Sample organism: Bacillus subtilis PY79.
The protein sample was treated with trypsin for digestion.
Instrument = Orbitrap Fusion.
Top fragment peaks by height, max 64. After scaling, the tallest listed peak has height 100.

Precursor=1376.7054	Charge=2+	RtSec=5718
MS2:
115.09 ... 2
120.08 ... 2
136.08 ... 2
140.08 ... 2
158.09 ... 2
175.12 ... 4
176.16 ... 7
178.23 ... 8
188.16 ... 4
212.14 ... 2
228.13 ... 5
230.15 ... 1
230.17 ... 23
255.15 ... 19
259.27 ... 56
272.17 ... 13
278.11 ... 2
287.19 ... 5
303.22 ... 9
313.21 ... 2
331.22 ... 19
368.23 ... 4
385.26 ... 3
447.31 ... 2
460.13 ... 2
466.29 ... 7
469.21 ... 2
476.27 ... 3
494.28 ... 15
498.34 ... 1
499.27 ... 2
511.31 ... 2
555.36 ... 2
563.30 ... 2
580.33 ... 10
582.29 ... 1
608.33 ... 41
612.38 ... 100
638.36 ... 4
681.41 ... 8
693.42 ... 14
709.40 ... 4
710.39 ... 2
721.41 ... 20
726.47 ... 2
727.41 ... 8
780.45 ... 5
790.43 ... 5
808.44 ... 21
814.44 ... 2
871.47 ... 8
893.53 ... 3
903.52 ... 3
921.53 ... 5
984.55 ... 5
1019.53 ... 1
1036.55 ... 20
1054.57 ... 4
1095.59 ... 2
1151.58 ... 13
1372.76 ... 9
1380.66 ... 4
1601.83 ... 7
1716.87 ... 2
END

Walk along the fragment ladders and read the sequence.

At charge 2+, a precursor m/z of 1376.7054 gives a neutral mass of 2751.396 Da.

From the C-terminus, the y series, with water plus one proton (19.018) as its origin:
y1 175.12: +156.10 = R
y2 272.17: +97.05 = P
y3 385.26: +113.09 = L/I
y4 498.34: +113.08 = L/I
y5 555.36: +57.02 = G
y6 612.38: +57.02 = G
y7 727.41: +115.03 = D
y8 814.44: +87.03 = S
y9 871.47: +57.03 = G
y10 984.55: +113.08 = L/I
y ion 1372.76: +388.21 = a stretch that the mass alone does not identify
y ion 1601.83: +229.07 = a mass that would fit D + N
y ion 1716.87: +115.04 = a gap consistent with D
Taking the last y ion from MH+ leaves 1035.53 = a stretch that the mass alone does not identify

We read the b series from the N-terminus, starting from a proton (1.007):
b1 331.22: +330.21 = T with the terminal +229.16
b2 494.28: +163.06 = Y
b3 608.33: +114.05 = N
b4 721.41: +113.08 = L/I
b5 808.44: +87.03 = S
b6 921.53: +113.09 = L/I
b7 1036.55: +115.02 = D
b8 1151.58: +115.03 = a gap consistent with D
b ion 1380.66: +229.08 = a mass that would fit D + N

Partial sequence: (tmt)-TYNLSLD[115.03 Da][229.08 Da][388.21 Da]LGSDGGLLPR. L stands for leucine or isoleucine, which have the same mass.

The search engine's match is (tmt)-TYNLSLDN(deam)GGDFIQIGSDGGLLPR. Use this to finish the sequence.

115.03: N(deam), 115.027 by calculation
229.08: GGD, 229.070 by calculation
388.21: FIQ, 388.211 by calculation
Peptide mass: 2751.392 Da (calculated).

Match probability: 99%
Matched peaks:
immonium F	120.08
immonium Y	136.08
y1-NH3	158.09
y1	175.12
NL internal	228.13
intact tag	230.17
y2-NH3	255.15
y2	272.17
YN internal	278.11
a1	303.22
b1	331.22
y3-NH3	368.23
y3	385.26
a2	466.29
b2-H2O	476.27
b2	494.28
y4	498.34
y5	555.36
a3	580.33
b3	608.33
y6	612.38
a4	693.42
y7-H2O	709.40
y7-NH3	710.39
b4	721.41
y7	727.41
a5	780.45
b5-H2O	790.43
b5	808.44
y8	814.44
y9	871.47
a6	893.53
b6-H2O	903.52
b6	921.53
y10	984.55
b7-NH3	1019.53
b7	1036.55
b8	1151.58
y13	1372.76
b11	1380.66
y16	1601.83
y17	1716.87